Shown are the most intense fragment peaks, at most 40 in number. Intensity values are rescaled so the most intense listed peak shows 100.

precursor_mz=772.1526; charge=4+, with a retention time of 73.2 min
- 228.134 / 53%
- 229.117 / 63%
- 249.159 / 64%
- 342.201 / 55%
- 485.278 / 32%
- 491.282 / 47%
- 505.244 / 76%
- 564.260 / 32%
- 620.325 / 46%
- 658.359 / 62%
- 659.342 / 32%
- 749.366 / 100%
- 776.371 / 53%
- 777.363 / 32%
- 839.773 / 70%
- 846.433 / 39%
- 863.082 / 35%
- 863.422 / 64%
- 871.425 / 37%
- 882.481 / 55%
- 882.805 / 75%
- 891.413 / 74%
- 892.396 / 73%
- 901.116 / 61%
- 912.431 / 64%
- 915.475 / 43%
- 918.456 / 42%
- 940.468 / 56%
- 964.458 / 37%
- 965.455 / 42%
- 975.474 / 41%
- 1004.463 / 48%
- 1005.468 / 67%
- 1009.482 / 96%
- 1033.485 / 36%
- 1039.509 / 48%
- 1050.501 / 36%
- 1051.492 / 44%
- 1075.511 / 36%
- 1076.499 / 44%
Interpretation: AGVVANDAGDRVTPAVVAYSENEEIVGLAAK
Certainty: 60%
Precursor neutral mass: 3084.581 Da
Explained peaks:
y16²⁺	846.433
b3	228.134
b11-NH3	1009.482
b11-NH3²⁺	505.244

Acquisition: organism=Homo sapiens. Recorded for this sample: strain: HEK293; material: cell lysate; extract: GFP-Trap affinity pull-down. Protease: trypsin. Instrument used: Q Exactive HF-X. Fragmentation used: HCD.